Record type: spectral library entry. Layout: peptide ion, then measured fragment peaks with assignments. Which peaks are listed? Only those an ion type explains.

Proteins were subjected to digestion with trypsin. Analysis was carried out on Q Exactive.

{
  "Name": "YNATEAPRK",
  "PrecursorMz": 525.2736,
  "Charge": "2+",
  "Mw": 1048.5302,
  "productMz": [84.081,87.056,129.103,136.076,186.087,250.120,261.088,278.114,349.153,383.242,400.268,471.305,582.334,600.349,701.394,772.432,886.473],
  "rel_int": [13,4,13,100,5,5,17,47,6,5,17,35,7,54,75,97,15],
  "annotation": ["immonium K-NH3","immonium N","y1-H2O","immonium Y","internal-NA","a2","b2-NH3","b2","b3","y3-NH3","y3","y4","y5-H2O","y5","y6","y7","y8"]
}
Confidence in the match: 0.99

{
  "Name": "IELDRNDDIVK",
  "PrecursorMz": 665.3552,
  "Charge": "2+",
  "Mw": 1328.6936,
  "productMz": [129.102,130.087,147.113,215.139,243.134,246.182,856.415,971.439,1084.522],
  "rel_int": [15,21,29,7,8,10,4,100,27],
  "annotation": ["y1-H2O","y1-NH3","y1","a2","b2","y2","b7","b8","b9"]
}
Confidence in the match: 0.99

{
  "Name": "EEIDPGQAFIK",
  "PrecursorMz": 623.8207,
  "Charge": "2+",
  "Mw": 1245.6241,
  "productMz": [86.096,102.056,129.103,130.086,147.113,201.123,213.087,229.119,231.098,241.082,259.093,260.197,283.140,326.170,354.176,407.266,478.302,501.245,614.330,663.383,760.436,875.465,988.543],
  "rel_int": [39,5,5,3,7,2,7,8,18,12,17,3,12,4,8,6,8,17,7,15,100,12,3],
  "annotation": ["immonium L/I","a1","y1-H2O","y1-NH3","y1","internal-ID-CO","internal-DP","internal-ID","a2","b2-H2O","b2","y2","internal-PGQ","internal-IDP","internal-PGQA","y3","y4","internal-PGQAF","internal-PGQAFI","y6","y7","y8","y9"]
}
Confidence in the match: 0.99

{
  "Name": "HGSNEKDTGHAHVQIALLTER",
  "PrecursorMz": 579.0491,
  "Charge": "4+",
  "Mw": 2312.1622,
  "productMz": [175.119,195.087,405.209,500.232,518.294,567.749,631.379,702.416,815.501,943.558,1271.552,1370.614,1498.676],
  "rel_int": [100,27,24,34,54,21,60,100,59,52,69,48,20],
  "annotation": ["y1","b2","y3","b14+++","y4","b11++","y5","y6","y7","y8","b12","b13","b14"]
}
Confidence in the match: 0.99

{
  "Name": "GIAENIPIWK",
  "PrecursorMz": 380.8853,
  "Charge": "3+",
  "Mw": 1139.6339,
  "productMz": [102.055,129.103,130.087,143.118,147.113,159.092,171.113,173.093,183.149,201.087,211.145,242.150,272.170,315.130,316.165,333.192,446.274,543.332],
  "rel_int": [19,10,8,100,13,52,27,24,42,28,29,7,9,13,12,84,12,54],
  "annotation": ["immonium E","y1-H2O","y1-NH3","a2","y1","immonium W","b2","internal-AE-CO","internal-IP-CO","internal-AE","internal-IP","b3","y4++","internal-AEN","y2-NH3","y2","y3","y4"]
}
Confidence in the match: 0.99